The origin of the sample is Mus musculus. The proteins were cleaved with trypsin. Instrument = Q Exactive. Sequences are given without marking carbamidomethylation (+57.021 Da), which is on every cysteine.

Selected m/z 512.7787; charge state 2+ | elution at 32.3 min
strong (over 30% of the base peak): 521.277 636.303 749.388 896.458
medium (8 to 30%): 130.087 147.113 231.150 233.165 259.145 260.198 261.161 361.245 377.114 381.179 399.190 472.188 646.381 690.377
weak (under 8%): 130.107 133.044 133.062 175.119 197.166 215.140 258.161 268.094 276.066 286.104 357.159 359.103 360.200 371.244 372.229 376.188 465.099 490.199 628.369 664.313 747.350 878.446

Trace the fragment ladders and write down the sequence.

The 2+ precursor at m/z 512.7787 corresponds to a neutral mass of 1023.543 Da.

The y series goes from the C-terminus, and its starting value is water plus a proton (19.018):
y1 147.113: +128.095 = K
y2 260.198: +113.085 = L/I
y3 361.245: +101.047 = T
y4 521.277: +160.032 = C(+57.02)
y5 636.303: +115.026 = D
y6 749.388: +113.085 = L/I
y7 896.458: +147.070 = F
Difference between MH+ and the last y ion: 128.09 = K

From the N-terminus, the b series, with one proton (1.007) as its origin:
b? 664.313: +663.306 = an open gap
b? 878.446: +214.133 = a gap that may be L/I + T (this step gives no order)
Difference between MH+ less water and the last b ion: 128.09 = K

The spectrum matches KFIDCTLK, whose calculated mass is 1023.542 Da. Note that the steps do not separate L from I.

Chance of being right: 0.99
What each peak is: 147.113 -> y1+ +K, 260.198 -> y2+ +L, 361.245 -> y3+ +T, 521.277 -> y4+ +C, 636.303 -> y5+ +D, 749.388 -> y6+ +I, 896.458 -> y7+ +F, 664.313 -> b5+, 878.446 -> b7+ +TL, 130.087 -> y1-NH3+, 258.161 -> b2-H2O+, 259.145 -> b2-NH3+, 371.244 -> b3-H2O+, 372.229 -> b3-NH3+, 747.350 -> b6-H2O+, 215.140 -> internal-TL, 233.165 -> internal-FI-CO, 261.161 -> internal-FI, 276.066 -> internal-DC, 359.103 -> internal-DCT-H2O, 376.188 -> internal-FID, 377.114 -> internal-DCT, 490.199 -> internal-IDCT, 133.044 -> immonium C(cam)